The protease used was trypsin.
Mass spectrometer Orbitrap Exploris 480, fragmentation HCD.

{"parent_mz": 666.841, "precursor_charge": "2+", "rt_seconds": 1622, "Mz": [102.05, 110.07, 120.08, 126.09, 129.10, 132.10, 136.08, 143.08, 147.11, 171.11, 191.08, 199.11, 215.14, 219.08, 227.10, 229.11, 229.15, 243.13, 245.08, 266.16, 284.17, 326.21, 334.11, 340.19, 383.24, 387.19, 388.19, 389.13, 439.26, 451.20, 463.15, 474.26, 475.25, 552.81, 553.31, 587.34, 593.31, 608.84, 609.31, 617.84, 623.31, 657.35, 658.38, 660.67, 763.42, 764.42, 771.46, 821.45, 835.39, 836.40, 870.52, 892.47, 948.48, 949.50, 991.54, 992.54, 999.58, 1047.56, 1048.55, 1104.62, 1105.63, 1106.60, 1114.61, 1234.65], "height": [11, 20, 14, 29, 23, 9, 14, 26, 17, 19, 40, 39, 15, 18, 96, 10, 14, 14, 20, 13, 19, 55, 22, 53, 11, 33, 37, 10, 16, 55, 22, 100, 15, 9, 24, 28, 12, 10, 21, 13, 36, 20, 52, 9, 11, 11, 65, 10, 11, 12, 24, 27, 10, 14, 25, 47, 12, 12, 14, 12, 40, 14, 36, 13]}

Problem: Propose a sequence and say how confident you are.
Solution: SMDEVLALPTEK
Confidence in the match: 0.99

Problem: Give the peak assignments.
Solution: 102.05 -> immonium E | 129.10 -> y1-H2O | 147.11 -> y1 | 191.08 -> a2 | 219.08 -> b2 | 334.11 -> b3 | 463.15 -> b4 | 474.26 -> y4 | 587.34 -> y5 | 658.38 -> y6 | 771.46 -> y7 | 870.52 -> y8 | 999.58 -> y9 | 1114.61 -> y10

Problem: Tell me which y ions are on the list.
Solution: y1, y4, y5, y6, y7, y8, y9 and y10.